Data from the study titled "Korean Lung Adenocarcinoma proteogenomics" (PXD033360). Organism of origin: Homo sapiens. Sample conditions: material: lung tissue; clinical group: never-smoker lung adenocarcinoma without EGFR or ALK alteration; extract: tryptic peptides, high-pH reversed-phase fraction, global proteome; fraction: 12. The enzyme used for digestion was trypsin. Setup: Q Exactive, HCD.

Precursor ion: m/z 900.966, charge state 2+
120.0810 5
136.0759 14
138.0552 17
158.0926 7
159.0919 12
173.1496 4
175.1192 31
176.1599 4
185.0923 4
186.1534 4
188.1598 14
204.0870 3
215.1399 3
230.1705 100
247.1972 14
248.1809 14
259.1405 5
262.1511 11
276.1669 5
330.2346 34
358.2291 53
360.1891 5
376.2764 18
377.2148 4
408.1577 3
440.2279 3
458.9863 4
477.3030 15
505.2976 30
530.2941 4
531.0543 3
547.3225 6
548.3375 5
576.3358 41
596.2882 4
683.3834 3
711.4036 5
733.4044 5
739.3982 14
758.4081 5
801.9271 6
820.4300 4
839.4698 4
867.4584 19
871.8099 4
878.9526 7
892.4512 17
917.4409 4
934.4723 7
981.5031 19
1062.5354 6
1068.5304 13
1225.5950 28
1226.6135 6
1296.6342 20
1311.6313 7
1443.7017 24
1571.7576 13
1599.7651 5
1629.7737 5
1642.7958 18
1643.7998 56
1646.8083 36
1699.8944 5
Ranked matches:
* (tmt)-QFAYQNSWGLTTR (99%)
Modified residues: a TMT 6/10/11-plex tag on the N-terminus
Formula: C79[13C]4H122N21[15N]O23
Calculated mass: 1799.9158 Da
Matched intensity: 66%
Bond coverage: 12 of 12
Protein's organism: Homo sapiens
Order not fixed by the main ion series: none
Peak assignments: 120.0810 [Imm-F], 136.0759 [Imm-Y], 158.0926 [y1-NH3], 159.0919 [Imm-W], 175.1192 [y1], 215.1399 [int LT], 230.1705 [tag ion], 259.1405 [y2-NH3], 276.1669 [y2], 330.2346 [a1], 358.2291 [b1], 360.1891 [y3-NH3], 377.2148 [y3], 477.3030 [a2], 505.2976 [b2], 530.2941 [y5-NH3], 547.3225 [y5], 548.3375 [a3], 576.3358 [b3], 711.4036 [a4], 733.4044 [y6], 739.3982 [b4], 820.4300 [y7], 867.4584 [b5], 892.4512 [parent-NH3^2], 917.4409 [y8-NH3], 934.4723 [y8], 981.5031 [b6], 1062.5354 [y9], 1068.5304 [b7], 1225.5950 [y10], 1296.6342 [y11], 1311.6313 [b9], 1443.7017 [y12]